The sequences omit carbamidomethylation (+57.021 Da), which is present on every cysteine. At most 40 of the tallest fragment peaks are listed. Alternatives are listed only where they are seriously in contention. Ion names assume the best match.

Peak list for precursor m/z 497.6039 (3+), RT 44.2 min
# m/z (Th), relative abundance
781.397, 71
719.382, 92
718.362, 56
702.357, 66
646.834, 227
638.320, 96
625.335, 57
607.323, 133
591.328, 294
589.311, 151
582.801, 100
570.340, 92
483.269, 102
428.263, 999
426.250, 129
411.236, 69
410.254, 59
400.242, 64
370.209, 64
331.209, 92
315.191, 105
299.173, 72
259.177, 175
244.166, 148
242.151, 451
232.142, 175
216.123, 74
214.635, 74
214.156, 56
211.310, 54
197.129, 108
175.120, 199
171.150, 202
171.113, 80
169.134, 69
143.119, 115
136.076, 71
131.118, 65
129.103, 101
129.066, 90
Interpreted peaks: {"646.834": "y12++", "171.150": "a2", "175.120": "y1", "582.801": "y11++", "638.320": "y12-NH3++", "570.340": "y5"}
First choice: VVQGSLDSLPQAVR plus a sodium ion in place of a proton (+21.982 Da), site not determined - 40%

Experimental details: The sample was sourced from Homo sapiens. Proteins were subjected to digestion with trypsin. Mass spectrometer Q Exactive, fragmentation HCD.